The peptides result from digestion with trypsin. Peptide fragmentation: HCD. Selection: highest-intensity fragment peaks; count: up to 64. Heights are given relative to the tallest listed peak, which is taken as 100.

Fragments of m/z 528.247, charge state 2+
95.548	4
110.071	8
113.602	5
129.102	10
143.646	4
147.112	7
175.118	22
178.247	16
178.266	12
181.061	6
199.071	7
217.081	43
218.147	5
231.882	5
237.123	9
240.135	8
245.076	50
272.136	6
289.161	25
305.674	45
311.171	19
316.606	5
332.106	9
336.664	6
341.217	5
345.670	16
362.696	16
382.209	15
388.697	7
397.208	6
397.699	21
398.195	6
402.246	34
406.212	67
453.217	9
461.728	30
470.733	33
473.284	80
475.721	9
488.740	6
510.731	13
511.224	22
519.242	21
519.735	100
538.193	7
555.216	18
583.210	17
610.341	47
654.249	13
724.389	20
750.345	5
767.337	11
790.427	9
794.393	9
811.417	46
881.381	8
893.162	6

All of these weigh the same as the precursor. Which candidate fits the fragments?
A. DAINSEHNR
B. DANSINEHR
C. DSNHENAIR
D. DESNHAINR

D: DESNHAINR. Matched b and y ion counts: 5 for A, 3 for B, 5 for C and 17 for D.

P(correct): 99%
Matched peaks: 519.735: parent-NH3(2+), 473.284: y4, 406.212: y7(2+), 245.076: b2, 610.341: y5, 811.417: y7, 305.674: y5(2+), 217.081: a2, 402.246: y3, 470.733: y8(2+), 461.728: y8-H2O(2+), 289.161: y2, 175.118: y1, 519.242: parent-H2O(2+), 397.699: y7-NH3(2+), 724.389: y6, 555.216: a5, 583.210: b5, 362.696: y6(2+), 654.249: b6, 767.337: b7, 332.106: b3, 794.393: y7-NH3, 881.381: b8, 110.071: imm H, 272.136: y2-NH3, 397.208: y7-H2O(2+)